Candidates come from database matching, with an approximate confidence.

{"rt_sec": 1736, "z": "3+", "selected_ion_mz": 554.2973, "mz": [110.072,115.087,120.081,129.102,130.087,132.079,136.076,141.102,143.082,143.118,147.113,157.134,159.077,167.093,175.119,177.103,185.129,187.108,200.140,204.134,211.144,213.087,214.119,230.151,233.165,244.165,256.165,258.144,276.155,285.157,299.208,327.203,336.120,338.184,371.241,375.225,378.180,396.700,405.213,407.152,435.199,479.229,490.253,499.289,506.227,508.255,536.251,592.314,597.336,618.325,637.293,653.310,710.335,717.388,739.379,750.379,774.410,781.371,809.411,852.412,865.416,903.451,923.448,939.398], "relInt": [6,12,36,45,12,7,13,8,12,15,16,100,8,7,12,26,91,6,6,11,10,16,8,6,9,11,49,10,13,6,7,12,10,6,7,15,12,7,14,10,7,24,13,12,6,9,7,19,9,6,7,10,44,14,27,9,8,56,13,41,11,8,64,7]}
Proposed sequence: KGK[+57.0215]PEPDIFLTC[+57.0215]AK
Estimated probability: 40%
Alternative assignments: [+57.0215]-KGKPEPDIFLTC[+57.0215]AK, 15%; K[+57.0215]GKPEPDIFLTC[+57.0215]AK, 10%; KGKPE[+57.0215]PDIFLTC[+57.0215]AK, 10%
Measured neutral mass: 1659.870 Da
Fragment assignments under the best match: 147.113: y1, 378.180: y3, 479.229: y4, 592.314: y5, 739.379: y6, 371.241: b3, 597.336: b5, 809.411: b7, 405.213: b7 2+, 129.102: y1-H2O, 130.087: y1-NH3, 200.140: y2-H2O, 396.700: b7-NH3 2+, 120.081: imm(F)

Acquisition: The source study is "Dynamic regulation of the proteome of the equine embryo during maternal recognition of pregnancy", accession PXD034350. The sample was taken from Equus caballus. Recorded for this sample: material: embryo (conceptus). The digest was prepared with trypsin. Instrument: Q Exactive HF (fragmentation by HCD).